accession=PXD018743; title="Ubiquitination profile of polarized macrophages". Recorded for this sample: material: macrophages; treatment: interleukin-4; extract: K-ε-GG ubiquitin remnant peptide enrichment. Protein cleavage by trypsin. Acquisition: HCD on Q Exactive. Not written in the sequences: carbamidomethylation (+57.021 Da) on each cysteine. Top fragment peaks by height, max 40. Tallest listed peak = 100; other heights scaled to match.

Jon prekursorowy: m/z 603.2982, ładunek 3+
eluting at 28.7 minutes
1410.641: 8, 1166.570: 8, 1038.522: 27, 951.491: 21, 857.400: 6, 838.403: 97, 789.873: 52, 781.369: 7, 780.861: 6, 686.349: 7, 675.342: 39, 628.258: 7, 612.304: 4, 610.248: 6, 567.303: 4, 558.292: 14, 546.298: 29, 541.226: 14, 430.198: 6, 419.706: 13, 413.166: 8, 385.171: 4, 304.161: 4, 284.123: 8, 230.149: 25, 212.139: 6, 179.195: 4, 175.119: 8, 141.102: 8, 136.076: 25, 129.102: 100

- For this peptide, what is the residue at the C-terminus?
  R, that is, arginine.

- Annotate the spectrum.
  - y5, 838.403
- y12^2, 789.873
- y4, 675.342
- y3, 546.298
- y7, 1038.522
- b2, 230.149
- imm. Y, 136.076
- y6, 951.491
- internal PADEQ, 541.226
- y5^2, 419.706
- internal PADE, 413.166
- y1, 175.119
- y10, 1410.641
- internal PAD, 284.123
- y8, 1166.570
- internal PADEQS, 628.258
- y12-H2O^2 isotope, 781.369
- y12-H2O^2, 780.861
- b8, 857.400
- b2-H2O, 212.139
- y2, 304.161

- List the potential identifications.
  {"TKPADEQSIYEK(+114.04)ER": 0.99}